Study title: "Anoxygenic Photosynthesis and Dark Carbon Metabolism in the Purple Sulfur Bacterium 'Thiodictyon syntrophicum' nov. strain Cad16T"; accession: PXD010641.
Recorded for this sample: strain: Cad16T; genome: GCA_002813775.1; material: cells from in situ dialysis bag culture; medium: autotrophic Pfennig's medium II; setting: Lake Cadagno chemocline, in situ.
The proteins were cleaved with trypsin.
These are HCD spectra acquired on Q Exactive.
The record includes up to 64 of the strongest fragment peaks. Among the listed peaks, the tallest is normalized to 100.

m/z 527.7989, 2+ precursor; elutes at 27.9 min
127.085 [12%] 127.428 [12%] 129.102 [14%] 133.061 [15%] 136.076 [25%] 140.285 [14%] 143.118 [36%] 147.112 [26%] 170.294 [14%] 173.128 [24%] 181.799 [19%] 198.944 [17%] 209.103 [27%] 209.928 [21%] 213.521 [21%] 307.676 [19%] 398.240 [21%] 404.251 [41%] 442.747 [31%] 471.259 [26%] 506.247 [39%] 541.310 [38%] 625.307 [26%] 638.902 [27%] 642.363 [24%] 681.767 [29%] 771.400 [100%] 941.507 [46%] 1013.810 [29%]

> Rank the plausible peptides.
* LGIETHLGSK (confident)

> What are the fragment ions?
- 147.112: y1
- 404.251: y4
- 541.310: y5
- 642.363: y6
- 771.400: y7
- 442.747: y8++
- 941.507: y9
- 471.259: y9++
- 129.102: y1-H2O
- 143.118: a2